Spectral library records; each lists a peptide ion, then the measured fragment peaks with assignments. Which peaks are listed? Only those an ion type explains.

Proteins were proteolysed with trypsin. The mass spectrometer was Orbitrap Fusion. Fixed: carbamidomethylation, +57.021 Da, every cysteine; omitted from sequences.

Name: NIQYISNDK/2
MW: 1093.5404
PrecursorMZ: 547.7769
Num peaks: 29
129.10 7 y1-H2O+
136.08 9 immonium Y
147.11 4 y1+
173.13 2 int. IS-CO
183.11 15 int. IS-H2O
200.14 100 a2+
201.12 2 int. IS
228.13 15 b2+
242.15 3 int. IQ
249.16 3 int. YI-CO
262.14 7 y2+
264.13 5 int. QY-CO
277.15 2 int. YI
292.13 5 int. QY
317.11 4 int. SND
356.19 10 b3+
359.16 5 y3-NH3+
376.18 8 y3+
405.21 4 int. IQY
425.21 9 y7-H2O++
430.19 2 int. ISND
445.20 3 y4-H2O+
446.19 5 y4-NH3+
463.21 40 y4+
576.30 22 y5+
739.36 42 y6+
849.41 11 y7-H2O+
850.39 37 y7-NH3+
867.42 40 y7+
Estimated confidence: high, 99%

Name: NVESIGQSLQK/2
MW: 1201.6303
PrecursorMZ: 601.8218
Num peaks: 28
129.10 5 y1-H2O+
130.09 3 y1-NH3+
147.11 6 y1+
186.12 100 a2+
197.09 4 b2-NH3+
201.12 4 int. SI
214.12 35 b2+
229.12 2 int. VE
255.11 2 int. GQS-H2O
257.16 4 y2-H2O+
258.14 8 y2-NH3+
273.12 2 int. GQS
275.17 10 y2+
326.13 4 b3-NH3+
343.16 14 b3+
386.20 5 int. SIGQ
388.26 7 y3+
412.18 11 b4-H2O+
430.19 2 b4+
475.29 16 y4+
525.26 2 b5-H2O+
586.32 2 y5-NH3+
643.34 5 y6-NH3+
660.37 49 y6+
773.45 16 y7+
860.48 39 y8+
971.51 15 y9-H2O+
989.53 60 y9+
Estimated confidence: high, 99%

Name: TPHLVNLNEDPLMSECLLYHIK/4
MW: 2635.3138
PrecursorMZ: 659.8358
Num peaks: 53
133.04 14 immonium C(cam)
147.11 19 y1+
183.15 70 int. PL-CO
200.14 14 int. NL-CO
211.14 70 int. PL
213.09 11 int. DP
223.16 20 int. HL-CO
228.13 19 int. NL
235.12 20 int. PH
244.09 22 int. NE
251.15 51 int. HL
260.20 23 y2+
301.13 17 int. YH
318.16 13 b3-H2O+
323.17 11 b6-NH3++
326.17 27 int. DPL
331.68 11 b6++
336.17 24 b3+
342.18 17 int. PLM
350.22 17 int. HLV
359.12 13 int. NED
397.26 59 y3+
414.21 26 int. LYH
447.27 11 int. PHLV
449.25 29 b4+
464.26 44 int. HLVN
501.93 13 y12+++
502.26 14 y12+++ isotope
530.31 10 b5-H2O+
548.32 41 b5+
558.26 12 int. PLMSE
560.32 78 y4+
581.80 15 y9++
644.35 18 b6-H2O+
645.34 14 b6-NH3+
647.32 28 y10++
662.36 99 b6+
673.40 58 y5+
703.86 19 y11++
718.29 11 int. PLMSEC
743.38 10 y12-H2O++
752.39 100 y12++
757.44 11 b7-H2O+
775.45 43 b7+
786.49 32 y6+
809.90 14 y13++
810.41 15 y13++ isotope
889.49 14 b8+
946.52 44 y7+
1075.56 28 y8+
1116.53 11 b10-NH3+
1162.59 84 y9+
1293.63 57 y10+
Estimated confidence: high, 99%